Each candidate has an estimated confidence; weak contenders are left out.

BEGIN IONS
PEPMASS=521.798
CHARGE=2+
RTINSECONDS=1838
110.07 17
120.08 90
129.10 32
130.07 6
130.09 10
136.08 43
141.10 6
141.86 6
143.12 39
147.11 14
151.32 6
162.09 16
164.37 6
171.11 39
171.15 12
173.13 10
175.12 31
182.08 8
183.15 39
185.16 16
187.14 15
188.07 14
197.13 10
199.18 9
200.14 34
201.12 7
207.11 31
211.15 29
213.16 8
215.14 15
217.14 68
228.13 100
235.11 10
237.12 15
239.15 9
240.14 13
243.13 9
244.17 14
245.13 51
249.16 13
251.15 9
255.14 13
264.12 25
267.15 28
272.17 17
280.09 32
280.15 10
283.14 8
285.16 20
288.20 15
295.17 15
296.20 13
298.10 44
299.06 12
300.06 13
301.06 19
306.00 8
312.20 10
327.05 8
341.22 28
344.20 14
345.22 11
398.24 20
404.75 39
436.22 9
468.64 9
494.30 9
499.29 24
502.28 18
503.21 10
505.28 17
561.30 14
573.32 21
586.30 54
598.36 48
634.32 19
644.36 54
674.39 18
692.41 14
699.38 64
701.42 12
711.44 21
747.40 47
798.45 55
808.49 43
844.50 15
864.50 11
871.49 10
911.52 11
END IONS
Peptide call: FSPLVTGPPK
Conf.: very high, 99%
Chemical formula: C50H79N11O13 | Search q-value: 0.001 | Stretches of unproven order: F1-S2
Interpreted peaks:
  120.08 imm(F)
  598.36 y6
  808.49 y8
  404.75 y8^2+
  129.10 y1-H2O
  207.11 a2
  341.22 y3
  499.29 y5
  711.44 y7
  398.24 y4
  244.17 y2
  147.11 y1
  130.09 y1-NH3
  235.11 b2

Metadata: Sample origin: Drosophila melanogaster. Cleavage enzyme: trypsin.